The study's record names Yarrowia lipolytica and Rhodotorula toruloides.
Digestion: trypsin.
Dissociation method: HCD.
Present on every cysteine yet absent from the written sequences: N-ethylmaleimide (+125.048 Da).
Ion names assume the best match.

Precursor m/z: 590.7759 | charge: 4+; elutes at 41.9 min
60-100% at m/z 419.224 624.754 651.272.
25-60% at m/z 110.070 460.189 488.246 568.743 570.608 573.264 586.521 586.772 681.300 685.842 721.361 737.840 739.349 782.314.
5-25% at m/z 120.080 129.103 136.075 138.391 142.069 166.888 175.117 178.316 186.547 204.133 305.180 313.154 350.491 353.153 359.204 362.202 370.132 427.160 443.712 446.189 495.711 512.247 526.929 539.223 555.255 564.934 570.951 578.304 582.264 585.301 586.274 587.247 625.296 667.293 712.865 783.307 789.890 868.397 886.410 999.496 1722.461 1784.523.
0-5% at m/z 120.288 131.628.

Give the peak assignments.
175.12	y1
359.20	y3
488.25	y4
625.30	y5
313.15	y5^2
739.35	y6
886.41	y7
443.71	y7^2
999.50	y8
585.30	y10^2
685.84	y12^2
721.36	y13^2
789.89	y14^2
526.93	y14^3
570.61	y15^3
651.27	b5
782.31	b6
460.19	b7^2
495.71	b8^2
539.22	b9^2
624.75	b11^2
681.30	b12^2
737.84	b13^2
868.40	b15^2
587.25	b10-H2O^2
586.27	prec-H2O^4
586.52	prec-NH3^4
110.07	immonium H
120.08	immonium F
136.08	immonium Y
586.77	prec-NH3^4 M+1

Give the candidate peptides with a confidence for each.
RESYDMHASNGILFNHESPR
Confidence: confident

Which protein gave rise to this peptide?
GDP-mannose 4,6-dehydratase (Rt10032_c13g5010, A0A511KKU5, Rhodotorula toruloides), residues 226 to 245 (not unique: other genes encoding it, 3).

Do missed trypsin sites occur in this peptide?
1 left uncut: after R1.